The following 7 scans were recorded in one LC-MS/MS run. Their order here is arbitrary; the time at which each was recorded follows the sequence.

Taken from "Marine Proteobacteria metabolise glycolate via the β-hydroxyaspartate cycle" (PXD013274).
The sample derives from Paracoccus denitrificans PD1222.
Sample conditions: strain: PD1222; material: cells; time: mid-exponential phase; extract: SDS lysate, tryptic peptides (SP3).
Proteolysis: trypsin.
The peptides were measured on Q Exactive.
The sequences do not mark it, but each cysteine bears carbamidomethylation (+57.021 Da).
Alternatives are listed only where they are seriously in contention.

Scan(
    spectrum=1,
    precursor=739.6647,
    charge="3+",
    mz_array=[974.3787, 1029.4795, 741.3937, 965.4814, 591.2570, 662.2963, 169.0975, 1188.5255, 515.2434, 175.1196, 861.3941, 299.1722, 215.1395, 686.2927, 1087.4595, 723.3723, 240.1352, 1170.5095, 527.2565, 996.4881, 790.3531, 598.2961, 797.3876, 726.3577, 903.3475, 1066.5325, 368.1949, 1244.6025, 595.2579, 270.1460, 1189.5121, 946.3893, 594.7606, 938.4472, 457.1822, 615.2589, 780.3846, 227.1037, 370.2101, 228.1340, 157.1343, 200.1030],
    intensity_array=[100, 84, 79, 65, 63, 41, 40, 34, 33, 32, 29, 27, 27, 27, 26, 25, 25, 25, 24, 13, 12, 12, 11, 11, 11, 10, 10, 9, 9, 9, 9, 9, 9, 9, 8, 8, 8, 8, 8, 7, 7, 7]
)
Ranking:
1. GFDHSAACGAITPAAQAGPM(+15.99)DR	almost certain
Marked peaks: 169.0975: internal-PA | 175.1196: y1 | 200.1030: internal-AQ | 215.1395: internal-IT | 240.1352: internal-PAA | 270.1460: internal-TPA | 368.1949: internal-PAAQ | 457.1822: b4 | 515.2434: y10 2+ | 527.2565: y5-CH4SO | 591.2570: y5 | 594.7606: b12 2+ | 595.2579: b12 2+ isotope | 598.2961: y6-CH4SO | 615.2589: b6 | 662.2963: y6 | 686.2927: b7 | 726.3577: y7-CH4SO | 790.3531: y7 | 797.3876: y8-CH4SO | 861.3941: y8 | 903.3475: b9 | 946.3893: a10 | 965.4814: y10-CH4SO | 974.3787: b10 | 1029.4795: y10 | 1066.5325: y11-CH4SO | 1087.4595: b11 | 1170.5095: b12-H2O | 1188.5255: b12
tR = 44.3 min

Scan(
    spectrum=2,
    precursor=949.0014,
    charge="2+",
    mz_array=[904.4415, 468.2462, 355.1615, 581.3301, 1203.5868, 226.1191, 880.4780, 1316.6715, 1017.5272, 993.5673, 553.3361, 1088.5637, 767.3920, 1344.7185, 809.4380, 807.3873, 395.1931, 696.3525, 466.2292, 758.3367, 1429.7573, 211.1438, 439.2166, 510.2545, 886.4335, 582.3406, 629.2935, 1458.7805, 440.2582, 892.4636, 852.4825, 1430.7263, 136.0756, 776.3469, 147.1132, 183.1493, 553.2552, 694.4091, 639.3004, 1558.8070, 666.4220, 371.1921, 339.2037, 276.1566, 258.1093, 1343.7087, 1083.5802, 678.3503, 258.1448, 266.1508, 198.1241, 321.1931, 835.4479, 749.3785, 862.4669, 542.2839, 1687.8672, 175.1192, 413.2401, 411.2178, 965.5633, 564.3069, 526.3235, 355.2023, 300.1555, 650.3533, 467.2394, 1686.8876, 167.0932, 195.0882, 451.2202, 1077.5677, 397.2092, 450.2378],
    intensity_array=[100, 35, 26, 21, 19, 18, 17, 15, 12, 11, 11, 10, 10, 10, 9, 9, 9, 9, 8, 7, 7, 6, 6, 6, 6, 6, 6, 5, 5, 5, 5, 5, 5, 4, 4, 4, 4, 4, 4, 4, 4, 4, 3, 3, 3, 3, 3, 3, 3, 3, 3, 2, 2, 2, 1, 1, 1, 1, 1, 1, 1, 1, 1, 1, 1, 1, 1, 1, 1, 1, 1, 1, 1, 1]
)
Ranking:
1. IPQELLDALPPAEAYEK	almost certain
Marked peaks: 136.0756: immonium Y | 147.1132: y1 | 183.1493: a2 | 198.1241: internal-PQ-CO | 211.1438: b2 | 226.1191: internal-PQ | 258.1093: internal-QE | 258.1448: y2-H2O | 266.1508: internal-PPA | 276.1566: y2 | 300.1555: internal-LDA | 321.1931: b3-H2O | 339.2037: b3 | 355.1615: internal-PQE | 371.1921: internal-QEL | 395.1931: internal-PPAE | 397.2092: internal-DALP | 413.2401: internal-LLDA | 439.2166: y3 | 450.2378: b4-H2O | 451.2202: b4-NH3 | 466.2292: internal-PPAEA | 468.2462: b4 | 510.2545: y4 | 553.3361: a5 | 564.3069: b5-NH3 | 581.3301: b5 | 629.2935: internal-PPAEAY | 639.3004: y5 | 666.4220: a6 | 694.4091: b6 | 696.3525: internal-PQELLD | 807.3873: y7 | 809.4380: b7 | 852.4825: a8 | 862.4669: b8-H2O | 880.4780: b8 | 886.4335: y8-H2O | 892.4636: y16 2+ | 904.4415: y8 | 965.5633: a9 | 993.5673: b9 | 1017.5272: y9 | 1088.5637: y10 | 1203.5868: y11 | 1316.6715: y12 | 1429.7573: y13 | 1458.7805: b14 | 1558.8070: y14
tR = 94.9 min

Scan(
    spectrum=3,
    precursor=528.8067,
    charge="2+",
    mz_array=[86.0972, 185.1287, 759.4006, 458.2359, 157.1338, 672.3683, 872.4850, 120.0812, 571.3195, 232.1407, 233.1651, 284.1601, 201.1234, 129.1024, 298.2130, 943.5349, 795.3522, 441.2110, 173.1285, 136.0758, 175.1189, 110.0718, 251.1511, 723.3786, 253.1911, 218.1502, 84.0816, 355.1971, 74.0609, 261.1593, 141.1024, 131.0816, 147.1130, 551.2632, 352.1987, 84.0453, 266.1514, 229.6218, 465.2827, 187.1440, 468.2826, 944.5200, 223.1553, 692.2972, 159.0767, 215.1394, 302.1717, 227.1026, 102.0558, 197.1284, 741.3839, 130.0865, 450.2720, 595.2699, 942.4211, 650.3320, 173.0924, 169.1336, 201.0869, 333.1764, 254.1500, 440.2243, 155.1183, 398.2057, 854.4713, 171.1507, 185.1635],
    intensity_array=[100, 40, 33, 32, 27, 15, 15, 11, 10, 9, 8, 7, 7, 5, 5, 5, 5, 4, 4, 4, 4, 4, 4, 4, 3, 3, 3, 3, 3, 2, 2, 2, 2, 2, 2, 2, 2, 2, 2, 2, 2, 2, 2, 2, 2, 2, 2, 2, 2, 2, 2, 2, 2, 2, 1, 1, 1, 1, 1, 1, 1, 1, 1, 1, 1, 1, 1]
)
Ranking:
1. LALSTLPEGR	almost certain
Marked peaks: 74.0609: immonium T | 84.0453: immonium E-H2O | 86.0972: immonium L/I | 102.0558: immonium E | 157.1338: a2 | 173.1285: internal-LS-CO | 175.1189: y1 | 185.1287: b2 | 187.1440: internal-TL-CO | 197.1284: internal-TL-H2O | 201.1234: internal-LS | 215.1394: internal-TL | 227.1026: internal-PE | 232.1407: y2 | 284.1601: internal-LST-H2O | 298.2130: b3 | 302.1717: internal-LST | 440.2243: y4-H2O | 441.2110: y4-NH3 | 458.2359: y4 | 468.2826: b5-H2O | 571.3195: y5 | 672.3683: y6 | 741.3839: y7-H2O | 759.4006: y7 | 854.4713: y8-H2O | 872.4850: y8
tR = 51.4 min

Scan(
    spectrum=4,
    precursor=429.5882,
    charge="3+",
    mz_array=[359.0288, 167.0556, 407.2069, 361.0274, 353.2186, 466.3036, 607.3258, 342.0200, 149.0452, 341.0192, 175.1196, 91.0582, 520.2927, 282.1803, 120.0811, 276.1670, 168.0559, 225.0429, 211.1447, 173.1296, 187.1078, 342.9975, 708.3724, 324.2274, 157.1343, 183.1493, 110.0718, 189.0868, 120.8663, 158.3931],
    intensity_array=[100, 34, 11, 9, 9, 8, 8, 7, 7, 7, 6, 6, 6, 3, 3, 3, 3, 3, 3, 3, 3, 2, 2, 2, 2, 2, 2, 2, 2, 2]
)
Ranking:
1. LPLAAITSIMTR	almost certain
Marked peaks: 175.1196: y1 | 183.1493: a2 | 211.1447: b2 | 276.1670: y2 | 324.2274: b3 | 407.2069: y3 | 466.3036: b5 | 520.2927: y4 | 607.3258: y5 | 708.3724: y6
tR = 108.2 min

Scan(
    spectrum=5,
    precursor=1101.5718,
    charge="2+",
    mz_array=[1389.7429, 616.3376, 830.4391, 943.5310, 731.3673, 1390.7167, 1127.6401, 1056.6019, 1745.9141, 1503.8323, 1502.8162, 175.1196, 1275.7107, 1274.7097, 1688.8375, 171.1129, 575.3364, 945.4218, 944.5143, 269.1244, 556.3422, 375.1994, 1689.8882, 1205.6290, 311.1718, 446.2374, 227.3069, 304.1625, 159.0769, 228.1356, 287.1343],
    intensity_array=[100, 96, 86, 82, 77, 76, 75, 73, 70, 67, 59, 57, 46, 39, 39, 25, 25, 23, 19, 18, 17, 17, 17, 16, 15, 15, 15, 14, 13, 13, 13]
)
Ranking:
1. AVGTQGGEIDFALLVDGLAAER	almost certain
Marked peaks: 159.0769: internal-GT | 171.1129: b2 | 175.1196: y1 | 228.1356: b3 | 287.1343: y2-NH3 | 304.1625: y2 | 311.1718: b4-H2O | 375.1994: y3 | 446.2374: y4 | 616.3376: y6 | 731.3673: y7 | 830.4391: y8 | 943.5310: y9 | 1056.6019: y10 | 1127.6401: y11 | 1274.7097: y12 | 1275.7107: y12 isotope | 1389.7429: y13 | 1502.8162: y14 | 1503.8323: y14 isotope | 1745.9141: y17
tR = 128.9 min

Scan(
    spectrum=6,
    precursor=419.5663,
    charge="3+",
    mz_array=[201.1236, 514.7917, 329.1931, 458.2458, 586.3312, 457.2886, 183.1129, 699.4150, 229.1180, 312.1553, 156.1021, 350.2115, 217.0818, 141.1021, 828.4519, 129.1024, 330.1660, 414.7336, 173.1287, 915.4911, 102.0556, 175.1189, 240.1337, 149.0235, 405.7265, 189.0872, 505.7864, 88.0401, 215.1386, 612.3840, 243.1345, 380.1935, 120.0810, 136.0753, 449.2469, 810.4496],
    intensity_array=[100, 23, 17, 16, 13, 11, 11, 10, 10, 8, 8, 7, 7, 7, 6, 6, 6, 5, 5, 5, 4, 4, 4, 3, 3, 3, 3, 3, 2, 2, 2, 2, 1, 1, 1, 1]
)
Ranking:
1. DILSELEKPGR	almost certain
Marked peaks: 88.0401: a1 | 102.0556: immonium E | 175.1189: y1 | 189.0872: internal-SE-CO | 201.1236: a2 | 215.1386: internal-EL-CO | 217.0818: internal-SE | 229.1180: b2 | 243.1345: internal-EL | 312.1553: internal-LSE-H2O | 329.1931: y3 | 330.1660: internal-LSE | 350.2115: y6 2+ | 405.7265: y7-H2O 2+ | 414.7336: y7 2+ | 449.2469: y8-H2O 2+ | 457.2886: y4 | 458.2458: y8 2+ | 505.7864: y9-H2O 2+ | 514.7917: y9 2+ | 586.3312: y5 | 699.4150: y6 | 810.4496: y7-H2O | 828.4519: y7 | 915.4911: y8
tR = 68.0 min

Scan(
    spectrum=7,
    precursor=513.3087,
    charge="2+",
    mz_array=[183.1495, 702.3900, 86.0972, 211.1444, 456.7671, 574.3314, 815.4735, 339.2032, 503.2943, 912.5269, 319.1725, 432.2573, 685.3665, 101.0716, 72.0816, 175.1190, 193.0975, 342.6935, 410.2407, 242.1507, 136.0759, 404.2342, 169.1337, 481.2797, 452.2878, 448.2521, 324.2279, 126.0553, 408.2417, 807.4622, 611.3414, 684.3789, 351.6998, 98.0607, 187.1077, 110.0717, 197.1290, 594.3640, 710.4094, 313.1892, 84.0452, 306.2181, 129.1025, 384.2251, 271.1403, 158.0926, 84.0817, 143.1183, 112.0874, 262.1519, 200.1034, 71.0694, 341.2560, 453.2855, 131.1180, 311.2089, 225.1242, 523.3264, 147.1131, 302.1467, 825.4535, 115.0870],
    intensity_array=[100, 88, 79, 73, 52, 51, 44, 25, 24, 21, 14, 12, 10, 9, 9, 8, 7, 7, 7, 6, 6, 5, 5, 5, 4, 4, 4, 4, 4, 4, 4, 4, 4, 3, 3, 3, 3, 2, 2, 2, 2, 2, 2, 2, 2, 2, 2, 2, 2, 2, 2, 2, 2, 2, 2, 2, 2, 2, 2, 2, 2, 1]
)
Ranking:
1. IPIQAAIGSR	almost certain
Marked peaks: 84.0452: immonium Q-NH3 | 86.0972: immonium L/I | 101.0716: immonium Q | 112.0874: immonium R-NH3 | 158.0926: y1-NH3 | 175.1190: y1 | 183.1495: a2 | 200.1034: internal-QA | 211.1444: b2 | 242.1507: internal-IQ | 262.1519: y2 | 271.1403: internal-QAA | 302.1467: y3-NH3 | 306.2181: b3-H2O | 313.1892: internal-IQA | 319.1725: y3 | 324.2279: b3 | 339.2032: internal-PIQ | 342.6935: y7-H2O 2+ | 351.6998: y7 2+ | 384.2251: internal-IQAA | 408.2417: y8 2+ | 410.2407: internal-PIQA | 432.2573: y4 | 448.2521: y9-NH3 2+ | 452.2878: b4 | 456.7671: y9 2+ | 481.2797: internal-PIQAA | 503.2943: y5 | 523.3264: b5 | 574.3314: y6 | 594.3640: b6 | 684.3789: y7-H2O | 685.3665: y7-NH3 | 702.3900: y7 | 815.4735: y8 | 912.5269: y9
tR = 45.5 min